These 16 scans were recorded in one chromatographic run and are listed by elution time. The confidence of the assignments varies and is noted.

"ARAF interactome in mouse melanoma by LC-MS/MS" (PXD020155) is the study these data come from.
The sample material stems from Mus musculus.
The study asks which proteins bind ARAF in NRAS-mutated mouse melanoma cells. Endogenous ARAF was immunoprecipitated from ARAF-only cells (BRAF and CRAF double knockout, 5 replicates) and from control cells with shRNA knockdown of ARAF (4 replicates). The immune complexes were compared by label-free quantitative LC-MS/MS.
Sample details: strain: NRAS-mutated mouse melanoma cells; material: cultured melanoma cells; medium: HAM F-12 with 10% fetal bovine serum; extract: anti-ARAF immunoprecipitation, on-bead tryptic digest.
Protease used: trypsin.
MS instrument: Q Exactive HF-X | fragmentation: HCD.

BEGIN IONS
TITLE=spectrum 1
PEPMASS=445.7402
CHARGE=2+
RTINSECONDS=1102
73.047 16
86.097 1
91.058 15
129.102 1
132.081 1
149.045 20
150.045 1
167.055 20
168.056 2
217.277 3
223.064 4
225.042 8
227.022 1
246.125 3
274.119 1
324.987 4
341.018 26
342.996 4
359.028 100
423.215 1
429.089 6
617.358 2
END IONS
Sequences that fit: {"SWTGKSPK": "60%"}
Annotation: 129.102 = y1-H2O | 246.125 = a2 | 274.119 = b2 | 617.358 = y6

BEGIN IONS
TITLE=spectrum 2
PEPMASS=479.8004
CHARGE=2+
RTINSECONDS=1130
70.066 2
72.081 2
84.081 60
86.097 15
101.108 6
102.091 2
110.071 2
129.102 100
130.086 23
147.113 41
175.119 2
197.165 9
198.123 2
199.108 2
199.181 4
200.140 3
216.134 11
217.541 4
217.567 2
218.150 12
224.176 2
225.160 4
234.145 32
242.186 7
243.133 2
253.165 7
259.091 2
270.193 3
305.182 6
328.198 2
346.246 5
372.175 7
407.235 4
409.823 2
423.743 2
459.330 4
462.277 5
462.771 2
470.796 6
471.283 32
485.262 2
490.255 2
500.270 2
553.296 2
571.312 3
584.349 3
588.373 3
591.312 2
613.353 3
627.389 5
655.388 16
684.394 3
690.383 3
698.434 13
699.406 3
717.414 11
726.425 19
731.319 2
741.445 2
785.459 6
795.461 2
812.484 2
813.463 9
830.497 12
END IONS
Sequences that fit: {"KLEELKAK": "99%"}
Elemental formula: C43H79N11O13 | Theoretical neutral mass: 957.5859 Da | Precursor error: +0.4 ppm | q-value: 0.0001 | Order not fixed by the main ion series: none
Annotation: 84.081 = Imm-K-NH3 | 86.097 = Imm-L/I | 101.108 = a1 | 129.102 = y1-H2O | 130.086 = y1-NH3 | 147.113 = y1 | 200.140 = y2-H2O | 218.150 = y2 | 224.176 = b2-H2O | 225.160 = b2-NH3 | 242.186 = b2 | 346.246 = y3 | 372.175 = internal LEE | 407.235 = y7-NH3^2 | 459.330 = y4 | 470.796 = prec-H2O^2 | 471.283 = prec-NH3^2 | 485.262 = internal LEEL | 500.270 = b4 | 588.373 = y5 | 613.353 = b5 | 699.406 = y6-H2O | 717.414 = y6 | 741.445 = b6 | 795.461 = b7-NH3 | 812.484 = b7 | 813.463 = y7-NH3 | 830.497 = y7

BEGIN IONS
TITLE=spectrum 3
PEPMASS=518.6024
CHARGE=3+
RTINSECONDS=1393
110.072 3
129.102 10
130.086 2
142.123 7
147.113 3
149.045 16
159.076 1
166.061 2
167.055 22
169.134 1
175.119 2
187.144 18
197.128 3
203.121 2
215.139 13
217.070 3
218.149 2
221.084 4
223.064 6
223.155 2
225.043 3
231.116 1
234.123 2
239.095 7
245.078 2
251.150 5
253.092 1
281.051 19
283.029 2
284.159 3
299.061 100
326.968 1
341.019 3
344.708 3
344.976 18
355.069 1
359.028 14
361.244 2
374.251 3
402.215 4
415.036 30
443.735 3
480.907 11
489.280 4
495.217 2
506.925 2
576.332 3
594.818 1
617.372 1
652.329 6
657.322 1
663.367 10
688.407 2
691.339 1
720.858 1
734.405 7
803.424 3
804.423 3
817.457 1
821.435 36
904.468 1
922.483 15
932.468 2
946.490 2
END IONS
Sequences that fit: {"LHDELEEAKDKAR": "90%"}
Elemental formula: C65H108N20O24 | Theoretical neutral mass: 1552.7845 Da | Precursor error: +0.5 ppm | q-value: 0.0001 | Order not fixed by the main ion series: K11-A12
Annotation: 110.072 = Imm-H | 175.119 = y1 | 223.155 = a2 | 251.150 = b2 | 344.708 = y6^2 | 374.251 = y3 | 480.907 = y12^3 | 489.280 = y4 | 495.217 = b4 | 594.818 = y10^2 | 617.372 = y5 | 652.329 = y11^2 | 688.407 = y6 | 720.858 = y12^2 | 817.457 = y7 | 946.490 = y8
Another precursor seems to contribute: ITSASSQTLK, charge 2, m/z 518.29; its peaks: 147.113 = y1 | 215.139 = b2 | 361.244 = y3 | 576.332 = y5 | 663.367 = y6 | 734.405 = y7 | 821.435 = y8 | 922.483 = y9

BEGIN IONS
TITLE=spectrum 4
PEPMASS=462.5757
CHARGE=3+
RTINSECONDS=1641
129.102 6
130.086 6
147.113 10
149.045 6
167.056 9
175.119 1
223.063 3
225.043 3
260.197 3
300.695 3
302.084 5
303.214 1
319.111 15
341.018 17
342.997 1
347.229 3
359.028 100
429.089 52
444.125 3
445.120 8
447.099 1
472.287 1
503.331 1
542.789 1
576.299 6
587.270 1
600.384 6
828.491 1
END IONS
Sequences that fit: {"NNGNSADLPLSRK": "90%"}
Elemental formula: C56H96N20O21 | Theoretical neutral mass: 1384.7059 Da | Precursor error: -0.4 ppm | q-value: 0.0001 | Order not fixed by the main ion series: N1-A6, D7-L8, L10-S11
Annotation: 129.102 = y1-H2O | 130.086 = y1-NH3 | 147.113 = y1 | 300.695 = y5^2 | 303.214 = y2 | 503.331 = y4 | 600.384 = y5 | 828.491 = y7

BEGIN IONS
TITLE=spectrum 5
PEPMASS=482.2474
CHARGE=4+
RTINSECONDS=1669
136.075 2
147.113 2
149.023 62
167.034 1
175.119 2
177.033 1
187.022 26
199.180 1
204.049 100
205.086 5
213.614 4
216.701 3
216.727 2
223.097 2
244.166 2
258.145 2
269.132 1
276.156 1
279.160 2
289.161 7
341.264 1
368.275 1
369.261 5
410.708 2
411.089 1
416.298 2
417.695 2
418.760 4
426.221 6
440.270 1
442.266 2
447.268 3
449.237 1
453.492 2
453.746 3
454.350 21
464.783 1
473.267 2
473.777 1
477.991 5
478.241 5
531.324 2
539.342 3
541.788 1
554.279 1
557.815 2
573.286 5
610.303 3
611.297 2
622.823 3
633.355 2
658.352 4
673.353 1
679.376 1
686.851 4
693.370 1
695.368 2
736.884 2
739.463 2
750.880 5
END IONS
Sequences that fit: {"DGRTSFRPVEVAGQHGGR": "90%"}
Elemental formula: C80H128N30O26 | Theoretical neutral mass: 1924.9616 Da | Precursor error: -0.6 ppm | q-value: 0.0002 | Order not fixed by the main ion series: G2-R7, P8-E10
Annotation: 175.119 = y1 | 213.614 = y4^2 | 269.132 = y5-NH3^2 | 289.161 = y3 | 410.708 = b7^2 | 426.221 = y4 | 453.492 = y17^4 | 453.746 = y17^4+i | 477.991 = prec-NH3^4 | 478.241 = prec-NH3^4+i | 554.279 = y5 | 573.286 = b10^2 | 611.297 = y6 | 622.823 = b11^2 | 686.851 = b13^2 | 750.880 = b14^2

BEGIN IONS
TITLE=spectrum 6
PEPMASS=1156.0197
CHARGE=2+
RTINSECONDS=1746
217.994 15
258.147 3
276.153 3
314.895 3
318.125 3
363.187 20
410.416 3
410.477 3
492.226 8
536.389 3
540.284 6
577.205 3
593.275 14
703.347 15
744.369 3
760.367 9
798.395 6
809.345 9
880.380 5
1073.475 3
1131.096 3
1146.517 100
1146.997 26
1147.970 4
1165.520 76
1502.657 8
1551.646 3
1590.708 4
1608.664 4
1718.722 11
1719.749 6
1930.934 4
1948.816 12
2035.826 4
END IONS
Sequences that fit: {"RTGGPAYGPSSDPSTASETESEK": "90%"}
Elemental formula: C94H147N27O41 | Theoretical neutral mass: 2310.0248 Da | Precursor error: +0.0 ppm | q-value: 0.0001 | Order not fixed by the main ion series: R1-A6, P9-D12, P13-T15, S17-E18, E22-K23
Annotation: 258.147 = y2-H2O | 276.153 = y2 | 318.125 = internal SET | 363.187 = y3 | 492.226 = y4 | 540.284 = b6 | 593.275 = y5 | 703.347 = b7 | 760.367 = b8 | 809.345 = y7 | 880.380 = y8 | 1146.517 = b12 | 1146.997 = prec-H2O^2 | 1165.520 = y11 | 1502.657 = b16 | 1551.646 = y15 | 1608.664 = y16 | 1718.722 = b18 | 1948.816 = b20 | 2035.826 = y21-H2O

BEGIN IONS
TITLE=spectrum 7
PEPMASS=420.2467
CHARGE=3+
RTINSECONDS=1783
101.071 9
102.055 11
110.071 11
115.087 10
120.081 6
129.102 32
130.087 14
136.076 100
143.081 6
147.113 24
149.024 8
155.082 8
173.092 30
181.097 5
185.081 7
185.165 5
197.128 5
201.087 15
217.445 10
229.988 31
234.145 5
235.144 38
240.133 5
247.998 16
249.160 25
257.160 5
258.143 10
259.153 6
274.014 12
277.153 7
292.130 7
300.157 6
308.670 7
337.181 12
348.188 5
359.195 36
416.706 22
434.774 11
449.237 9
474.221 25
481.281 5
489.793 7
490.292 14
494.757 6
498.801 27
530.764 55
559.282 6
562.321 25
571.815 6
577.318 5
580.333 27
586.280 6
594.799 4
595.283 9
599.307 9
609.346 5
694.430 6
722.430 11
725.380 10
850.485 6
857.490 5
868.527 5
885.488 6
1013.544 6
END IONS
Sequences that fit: {"VYQVRPQLQK": "90%"}
Elemental formula: C57H95N17O15 | Theoretical neutral mass: 1257.7194 Da | Precursor error: -0.9 ppm | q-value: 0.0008 | Order not fixed by the main ion series: V4-Q9
Annotation: 101.071 = Imm-Q | 129.102 = y1-H2O | 130.087 = y1-NH3 | 136.076 = Imm-Y | 147.113 = y1 | 235.144 = a2 | 257.160 = y2-H2O | 258.143 = y2-NH3 | 434.774 = y7^2 | 490.292 = y8-NH3^2 | 498.801 = y8^2 | 571.815 = y9-NH3^2 | 580.333 = y9^2

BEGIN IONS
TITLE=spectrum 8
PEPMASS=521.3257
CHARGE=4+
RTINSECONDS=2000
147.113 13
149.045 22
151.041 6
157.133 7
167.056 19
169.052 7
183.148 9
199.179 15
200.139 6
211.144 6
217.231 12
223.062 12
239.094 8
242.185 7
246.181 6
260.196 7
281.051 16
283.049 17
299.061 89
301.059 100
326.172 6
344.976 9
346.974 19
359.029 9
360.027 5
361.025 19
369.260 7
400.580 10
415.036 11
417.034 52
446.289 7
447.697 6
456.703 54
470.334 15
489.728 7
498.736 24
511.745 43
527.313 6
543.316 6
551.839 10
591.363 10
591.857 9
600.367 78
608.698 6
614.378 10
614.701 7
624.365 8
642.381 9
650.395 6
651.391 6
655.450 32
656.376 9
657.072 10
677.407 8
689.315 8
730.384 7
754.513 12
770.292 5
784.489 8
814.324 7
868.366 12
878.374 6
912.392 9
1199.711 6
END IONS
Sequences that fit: {"LKETLAKVPPNHVGKPLLK": "99%"}
Elemental formula: C97H168N26O24 | Theoretical neutral mass: 2081.2725 Da | Precursor error: +0.6 ppm | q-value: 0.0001 | Order not fixed by the main ion series: E3-K7, P10-N11, G14-K15, P16-L17
Annotation: 147.113 = y1 | 242.185 = b2 | 260.196 = y2 | 400.580 = y11^3 | 446.289 = y8^2 | 470.334 = y4 | 551.839 = y10^2 | 591.857 = y11-NH3^2 | 600.367 = y11^2 | 614.378 = y17^3 | 655.450 = y6 | 656.376 = b12-NH3^2 | 657.072 = y18^3 | 754.513 = y7 | 784.489 = b7 | 1199.711 = y11

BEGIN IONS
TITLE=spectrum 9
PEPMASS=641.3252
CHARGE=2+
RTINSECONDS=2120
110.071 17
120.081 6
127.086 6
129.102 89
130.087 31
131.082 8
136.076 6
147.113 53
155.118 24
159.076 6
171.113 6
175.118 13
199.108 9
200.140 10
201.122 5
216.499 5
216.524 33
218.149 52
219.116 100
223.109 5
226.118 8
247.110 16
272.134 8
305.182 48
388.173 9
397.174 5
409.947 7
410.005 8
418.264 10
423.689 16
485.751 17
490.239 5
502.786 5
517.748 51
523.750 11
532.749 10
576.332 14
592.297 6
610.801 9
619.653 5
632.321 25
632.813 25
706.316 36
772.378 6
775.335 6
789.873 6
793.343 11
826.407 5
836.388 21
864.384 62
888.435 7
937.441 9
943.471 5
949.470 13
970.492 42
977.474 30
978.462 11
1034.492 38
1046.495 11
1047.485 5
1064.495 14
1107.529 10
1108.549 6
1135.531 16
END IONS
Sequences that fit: {"RDAFTDSALSAK": "99%"}
Elemental formula: C54H88N16O20 | Theoretical neutral mass: 1280.6361 Da | Precursor error: -0.2 ppm | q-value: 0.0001 | Order not fixed by the main ion series: R1-D2, A3-F4, T5-D6
Annotation: 120.081 = Imm-F | 129.102 = y1-H2O | 130.087 = y1-NH3 | 131.082 = internal SA-CO | 147.113 = y1 | 159.076 = internal SA | 200.140 = y2-H2O | 201.122 = y2-NH3 | 218.149 = y2 | 272.134 = b2 | 305.182 = y3 | 388.173 = b7-H2O^2 | 397.174 = b7^2 | 418.264 = y4 | 423.689 = b8-H2O^2 | 490.239 = b4 | 523.750 = b10-H2O^2 | 532.749 = b10^2 | 576.332 = y6 | 632.321 = prec-H2O^2 | 632.813 = prec-NH3^2 | 706.316 = b6 | 775.335 = b7-H2O | 793.343 = b7 | 836.388 = a8 | 864.384 = b8 | 949.470 = a9 | 977.474 = b9 | 1046.495 = b10-H2O | 1047.485 = b10-NH3 | 1064.495 = b10 | 1107.529 = y11-H2O | 1135.531 = b11

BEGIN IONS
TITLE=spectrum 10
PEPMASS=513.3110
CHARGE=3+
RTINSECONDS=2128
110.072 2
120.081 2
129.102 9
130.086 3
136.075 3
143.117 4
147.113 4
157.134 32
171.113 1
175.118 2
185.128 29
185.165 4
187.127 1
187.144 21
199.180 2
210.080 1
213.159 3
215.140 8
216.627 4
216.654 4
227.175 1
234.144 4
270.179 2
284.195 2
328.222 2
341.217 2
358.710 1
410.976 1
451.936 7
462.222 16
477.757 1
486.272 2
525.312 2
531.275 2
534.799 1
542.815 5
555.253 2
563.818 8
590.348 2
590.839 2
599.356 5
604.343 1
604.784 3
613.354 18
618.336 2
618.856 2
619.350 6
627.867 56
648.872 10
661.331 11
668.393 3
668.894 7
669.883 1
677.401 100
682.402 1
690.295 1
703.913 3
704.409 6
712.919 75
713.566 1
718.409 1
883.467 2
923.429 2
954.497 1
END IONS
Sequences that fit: {"LAVGLIAGRRPEGTK": "99%"}
Elemental formula: C67H120N22O19 | Theoretical neutral mass: 1536.9100 Da | Precursor error: +0.8 ppm | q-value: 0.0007 | Order not fixed by the main ion series: A7-R10, P11-T14
Annotation: 129.102 = y1-H2O | 130.086 = y1-NH3 | 143.117 = internal AV-CO | 147.113 = y1 | 157.134 = a2 | 171.113 = internal AV | 185.128 = b2 | 199.180 = internal LI-CO | 227.175 = internal LI | 270.179 = internal VGL | 284.195 = b3 | 341.217 = b4 | 451.936 = y13^3 | 477.757 = y9-NH3^2 | 486.272 = y9^2 | 531.275 = y5 | 542.815 = y10^2 | 590.348 = y11-H2O^2 | 590.839 = y11-NH3^2 | 599.356 = y11^2 | 618.856 = y12-H2O^2 | 619.350 = y12-NH3^2 | 627.867 = y12^2 | 668.393 = y13-H2O^2 | 668.894 = y13-NH3^2 | 677.401 = y13^2 | 703.913 = y14-H2O^2 | 704.409 = y14-NH3^2 | 712.919 = y14^2 | 883.467 = y8-NH3

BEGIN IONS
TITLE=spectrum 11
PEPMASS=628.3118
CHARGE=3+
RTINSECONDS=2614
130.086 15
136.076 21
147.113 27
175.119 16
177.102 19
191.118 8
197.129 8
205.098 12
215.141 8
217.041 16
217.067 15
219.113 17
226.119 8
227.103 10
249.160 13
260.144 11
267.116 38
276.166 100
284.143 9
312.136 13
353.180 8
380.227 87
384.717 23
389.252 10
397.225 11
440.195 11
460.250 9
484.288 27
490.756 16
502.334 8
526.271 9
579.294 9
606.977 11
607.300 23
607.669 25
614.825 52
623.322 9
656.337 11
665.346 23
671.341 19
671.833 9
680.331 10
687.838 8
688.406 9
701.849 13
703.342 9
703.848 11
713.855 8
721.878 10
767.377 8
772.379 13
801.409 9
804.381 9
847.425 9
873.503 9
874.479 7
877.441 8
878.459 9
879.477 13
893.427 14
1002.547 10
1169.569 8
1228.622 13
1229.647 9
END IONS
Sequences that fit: {"FAMKEM[+15.9949]GTPDVRIDTR": "98%"}
Elemental formula: C79H131N23O26S2 | Theoretical neutral mass: 1881.9077 Da | Precursor error: +3.1 ppm | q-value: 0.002 | Order not fixed by the main ion series: F1-A2, M3-K4, E5-P9, V11-D14
Annotation: 175.119 = y1 | 191.118 = a2 | 219.113 = b2 | 276.166 = y2 | 380.227 = y6^2 | 484.288 = internal DVRI | 606.977 = prec-CH4SO^3 | 671.341 = y12-CH4SO^2 | 703.342 = y12^2 | 703.848 = y12^2+i | 804.381 = b14^2 | 874.479 = y7

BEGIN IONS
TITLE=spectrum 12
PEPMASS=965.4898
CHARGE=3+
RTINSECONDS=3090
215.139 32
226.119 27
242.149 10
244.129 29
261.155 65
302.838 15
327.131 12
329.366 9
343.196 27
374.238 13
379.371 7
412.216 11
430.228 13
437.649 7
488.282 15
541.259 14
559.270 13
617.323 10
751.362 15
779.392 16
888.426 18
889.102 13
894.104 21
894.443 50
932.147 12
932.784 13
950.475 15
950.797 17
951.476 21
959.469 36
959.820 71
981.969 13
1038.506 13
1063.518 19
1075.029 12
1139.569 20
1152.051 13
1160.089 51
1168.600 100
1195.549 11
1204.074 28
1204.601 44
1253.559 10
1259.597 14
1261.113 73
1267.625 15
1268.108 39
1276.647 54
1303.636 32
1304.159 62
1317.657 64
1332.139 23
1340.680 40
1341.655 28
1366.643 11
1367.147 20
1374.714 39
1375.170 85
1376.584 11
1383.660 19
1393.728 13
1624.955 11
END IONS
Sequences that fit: {"TLQSEPLPERLEVNGREAEEENLNK": "99%"}
Elemental formula: C121H200N36O46 | Theoretical neutral mass: 2893.4417 Da | Precursor error: +2.0 ppm | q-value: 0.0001 | Order not fixed by the main ion series: T1-L2, P6-L7, P8-E9, R10-E12, V13-E20, N24-K25
Annotation: 215.139 = b2 | 242.149 = internal LQ | 244.129 = y2-NH3 | 261.155 = y2 | 343.196 = b3 | 374.238 = y3 | 412.216 = b4-H2O | 430.228 = b4 | 488.282 = y4 | 541.259 = b5-H2O | 559.270 = b5 | 617.323 = y5 | 751.362 = y13^2 | 894.104 = y23^3 | 894.443 = y23^3+i | 950.475 = y16^2 | 959.469 = prec-H2O^3 | 959.820 = prec-NH3^3 | 1063.518 = y18^2 | 1139.569 = b20^2 | 1160.089 = y20-NH3^2 | 1168.600 = y20^2 | 1204.074 = b21^2 | 1261.113 = b22^2 | 1267.625 = y22-H2O^2 | 1268.108 = y22-NH3^2 | 1317.657 = b23^2 | 1332.139 = y23-NH3^2 | 1393.728 = b12

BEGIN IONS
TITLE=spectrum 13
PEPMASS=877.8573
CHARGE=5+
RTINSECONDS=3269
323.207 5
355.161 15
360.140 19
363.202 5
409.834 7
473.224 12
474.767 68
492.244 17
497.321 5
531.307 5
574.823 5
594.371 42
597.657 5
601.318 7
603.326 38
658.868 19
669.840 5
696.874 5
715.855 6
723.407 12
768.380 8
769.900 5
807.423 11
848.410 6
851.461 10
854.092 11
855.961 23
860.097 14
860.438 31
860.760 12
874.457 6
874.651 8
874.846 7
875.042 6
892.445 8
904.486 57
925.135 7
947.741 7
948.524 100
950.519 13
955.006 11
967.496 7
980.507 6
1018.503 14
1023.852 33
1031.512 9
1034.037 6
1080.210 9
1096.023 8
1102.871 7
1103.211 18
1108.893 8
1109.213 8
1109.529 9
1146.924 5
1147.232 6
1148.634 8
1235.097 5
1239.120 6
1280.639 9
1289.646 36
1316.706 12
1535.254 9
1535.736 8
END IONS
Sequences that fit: {"TEELKPQVEEKHLEELEEKSATPPPAEPASLPQEPPKPR": "90%"}
Elemental formula: C193H310N50O66 | Theoretical neutral mass: 4384.2438 Da | Precursor error: +1.4 ppm | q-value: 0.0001 | Order not fixed by the main ion series: T1-E3, P6-E17, S20-A21, P25-E27, P28-A29, P36-R39
Annotation: 323.207 = internal PPK | 355.161 = internal PQE | 360.140 = b3 | 363.202 = internal PPPA | 473.224 = b4 | 474.767 = y8^2 | 492.244 = internal PPPAE | 497.321 = y4 | 531.307 = y9^2 | 574.823 = y10^2 | 594.371 = y5 | 601.318 = b5 | 603.326 = y17^3 | 658.868 = y12^2 | 715.855 = b12-H2O^2 | 723.407 = y6 | 807.423 = y15^2 | 851.461 = y7 | 855.961 = y16^2 | 860.097 = b22^3 | 860.438 = b22^3+i | 874.457 = prec-NH3^5 | 874.651 = prec-NH3^5+i | 874.846 = prec-NH3^5+2i | 875.042 = prec-NH3^5+3i | 892.445 = b23^3 | 904.486 = y17^2 | 948.524 = y8 | 955.006 = y18^2 | 1023.852 = b27^3 | 1031.512 = b17^2 | 1034.037 = y20^2 | 1096.023 = b18^2 | 1108.893 = b30^3 | 1148.634 = y10 | 1239.120 = b21^2 | 1280.639 = b22-H2O^2 | 1289.646 = b22^2 | 1316.706 = y12 | 1535.254 = b27^2

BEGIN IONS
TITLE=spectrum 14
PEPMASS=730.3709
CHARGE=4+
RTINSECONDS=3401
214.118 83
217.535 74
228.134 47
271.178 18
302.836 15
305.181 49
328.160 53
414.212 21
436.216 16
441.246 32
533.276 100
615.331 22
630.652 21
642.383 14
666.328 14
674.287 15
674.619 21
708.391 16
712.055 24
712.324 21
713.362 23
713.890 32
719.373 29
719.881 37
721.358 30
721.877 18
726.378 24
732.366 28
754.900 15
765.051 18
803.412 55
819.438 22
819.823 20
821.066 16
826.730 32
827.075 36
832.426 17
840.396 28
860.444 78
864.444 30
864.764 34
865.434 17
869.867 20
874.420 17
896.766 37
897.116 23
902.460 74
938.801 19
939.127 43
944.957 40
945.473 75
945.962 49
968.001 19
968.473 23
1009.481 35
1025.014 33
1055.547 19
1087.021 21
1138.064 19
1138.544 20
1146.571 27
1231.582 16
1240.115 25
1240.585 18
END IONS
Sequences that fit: {"NVNLWDKNSQGGPAPREPNLPTPMTGK": "99%"}
Elemental formula: C126H200N38O40S | Theoretical neutral mass: 2917.4505 Da | Precursor error: +1.4 ppm | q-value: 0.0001 | Order not fixed by the main ion series: N1-V2, S9-Q10, P15-E17, P18-T22, T25-K27
Annotation: 214.118 = b2 | 228.134 = internal NL | 305.181 = y3 | 328.160 = b3 | 414.212 = y8-NH3^2 | 436.216 = y4 | 441.246 = b4 | 533.276 = y5 | 713.362 = y7-H2O | 719.373 = y13^2 | 719.881 = y13^2+i | 726.378 = y21^3 | 732.366 = b14-H2O^2 | 754.900 = y14^2 | 803.412 = y15^2 | 826.730 = y23^3 | 860.444 = y17^2 | 864.444 = y24^3 | 902.460 = y25^3 | 968.001 = y19^2 | 1025.014 = y20^2 | 1055.547 = y10 | 1138.064 = y22-NH3^2 | 1146.571 = y22^2

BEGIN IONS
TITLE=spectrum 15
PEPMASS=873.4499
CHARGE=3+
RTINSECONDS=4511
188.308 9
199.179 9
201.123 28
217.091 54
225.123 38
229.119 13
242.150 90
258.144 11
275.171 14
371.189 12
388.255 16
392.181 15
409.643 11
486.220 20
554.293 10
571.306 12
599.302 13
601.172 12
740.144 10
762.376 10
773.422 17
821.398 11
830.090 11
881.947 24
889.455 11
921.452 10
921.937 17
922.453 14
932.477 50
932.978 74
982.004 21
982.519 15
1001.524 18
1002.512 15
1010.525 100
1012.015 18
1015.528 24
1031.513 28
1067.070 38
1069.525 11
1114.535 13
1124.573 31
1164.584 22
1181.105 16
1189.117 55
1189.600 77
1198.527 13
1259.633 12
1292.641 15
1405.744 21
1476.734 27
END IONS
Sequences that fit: {"LQEDLGVTSAQALQYLDRNDLQK": "99%"}
Elemental formula: C112H184N32O40 | Theoretical neutral mass: 2617.3348 Da | Precursor error: -2.6 ppm | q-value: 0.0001 | Order not fixed by the main ion series: L1-Q2, S9-A12, L16-D17, R18-D20, Q22-K23
Annotation: 201.123 = internal VT | 225.123 = b2-NH3 | 229.119 = internal DL | 242.150 = b2 | 258.144 = y2-NH3 | 275.171 = y2 | 371.189 = b3 | 388.255 = y3 | 392.181 = internal YLD | 486.220 = b4 | 571.306 = a5 | 599.302 = b5 | 773.422 = y6 | 881.947 = y15^2 | 932.477 = y16^2 | 932.978 = y16^2+i | 982.004 = y17^2 | 1001.524 = y8 | 1010.525 = y18^2 | 1067.070 = y19^2 | 1124.573 = y20^2 | 1164.584 = y9 | 1189.117 = y21^2 | 1292.641 = y10 | 1405.744 = y11

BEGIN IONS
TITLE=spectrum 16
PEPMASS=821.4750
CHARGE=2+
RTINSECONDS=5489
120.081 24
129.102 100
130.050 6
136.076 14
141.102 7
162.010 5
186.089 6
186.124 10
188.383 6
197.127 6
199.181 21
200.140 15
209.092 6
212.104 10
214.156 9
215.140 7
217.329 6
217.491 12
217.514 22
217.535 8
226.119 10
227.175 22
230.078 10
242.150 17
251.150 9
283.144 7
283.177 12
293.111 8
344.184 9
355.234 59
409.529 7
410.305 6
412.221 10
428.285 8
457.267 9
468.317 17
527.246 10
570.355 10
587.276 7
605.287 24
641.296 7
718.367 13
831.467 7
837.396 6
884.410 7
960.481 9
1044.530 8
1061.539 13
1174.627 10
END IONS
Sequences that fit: {"ILQIITELIKTENN": "99%"}
Elemental formula: C73H128N18O24 | Theoretical neutral mass: 1640.9349 Da | Precursor error: +0.3 ppm | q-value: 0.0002 | Order not fixed by the main ion series: K10-N14
Annotation: 199.181 = a2 | 227.175 = b2 | 230.078 = y2-NH3 | 355.234 = b3 | 457.267 = internal IITE | 468.317 = b4 | 587.276 = y5-H2O | 605.287 = y5 | 718.367 = y6 | 831.467 = y7 | 960.481 = y8 | 1044.530 = y9-NH3 | 1061.539 = y9 | 1174.627 = y10